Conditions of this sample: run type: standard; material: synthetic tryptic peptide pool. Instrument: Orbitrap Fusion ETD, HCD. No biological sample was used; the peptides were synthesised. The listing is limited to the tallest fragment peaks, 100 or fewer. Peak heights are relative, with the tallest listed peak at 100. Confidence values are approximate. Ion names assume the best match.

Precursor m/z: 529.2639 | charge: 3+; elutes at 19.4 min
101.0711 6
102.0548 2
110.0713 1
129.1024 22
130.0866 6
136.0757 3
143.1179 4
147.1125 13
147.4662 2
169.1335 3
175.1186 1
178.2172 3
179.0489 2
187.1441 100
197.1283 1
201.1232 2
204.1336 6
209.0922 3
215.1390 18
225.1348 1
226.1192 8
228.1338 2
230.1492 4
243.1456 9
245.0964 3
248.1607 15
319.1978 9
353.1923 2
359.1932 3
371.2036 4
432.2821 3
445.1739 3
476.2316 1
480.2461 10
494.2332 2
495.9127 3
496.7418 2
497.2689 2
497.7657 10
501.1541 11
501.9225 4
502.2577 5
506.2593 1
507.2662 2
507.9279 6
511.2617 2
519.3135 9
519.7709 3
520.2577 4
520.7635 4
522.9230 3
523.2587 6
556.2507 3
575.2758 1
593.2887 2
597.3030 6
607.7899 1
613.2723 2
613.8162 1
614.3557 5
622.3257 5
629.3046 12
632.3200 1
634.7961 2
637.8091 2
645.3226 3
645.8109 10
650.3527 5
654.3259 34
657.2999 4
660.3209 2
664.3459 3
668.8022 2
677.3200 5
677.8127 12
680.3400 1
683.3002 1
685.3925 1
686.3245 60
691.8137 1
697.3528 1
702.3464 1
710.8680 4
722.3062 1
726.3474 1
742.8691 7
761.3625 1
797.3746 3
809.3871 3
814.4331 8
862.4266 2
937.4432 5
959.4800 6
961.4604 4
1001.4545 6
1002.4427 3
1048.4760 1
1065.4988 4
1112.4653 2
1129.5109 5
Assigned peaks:
- 147.1125: y_1 +K
- 248.1607: y_2 +T
- 319.1978: y_3 +A
- 432.2821: y_4 +I
- 519.3135: y_5 +S
- 650.3527: y_6 +M
- 1001.4545: y_9 +GM(+15.99)M(+15.99)
- 1129.5109: y_10 +Q
- 629.3046: y_11^2 +K
- 686.3245: y_12^2 +N
- 742.8691: y_13^2 +L
- 215.1390: b_2 +TL
- 129.1024: y_1-H2O
- 130.0866: y_1-NH3
- 230.1492: y_2-H2O
- 937.4432: y_9-CH4SO
- 1065.4988: y_10-CH4SO
- 556.2507: y_10-H2O^2
- 597.3030: y_11-CH4SO^2
- 654.3259: y_12-CH4SO^2
- 677.3200: y_12-H2O^2
- 677.8127: y_12-NH3^2
- 710.8680: y_13-CH4SO^2
- 197.1283: b_2-H2O
- 187.1441: a_2
- 507.9279: precursor-CH4SO^3
- 523.2587: precursor-H2O^3
- 201.1232: internal SI
- 228.1338: internal LN
- 243.1456: internal NK
- 371.2036: internal NKQ
- 101.0711: imm Q
- 1002.4427: y_9 isotope
Rank 1: TLNKQGM(+15.99)M(+15.99)MSIATK (0.95)
Precursor error: +1.6 ppm
Share of listed intensity explained: 67%
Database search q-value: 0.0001
Looks chimeric with: RSMTVGEEQTASYK, 3+, precursor 529.59. Ions: b_4 476.2316, b_6 632.3200, y_6 697.3528, b_7 761.3625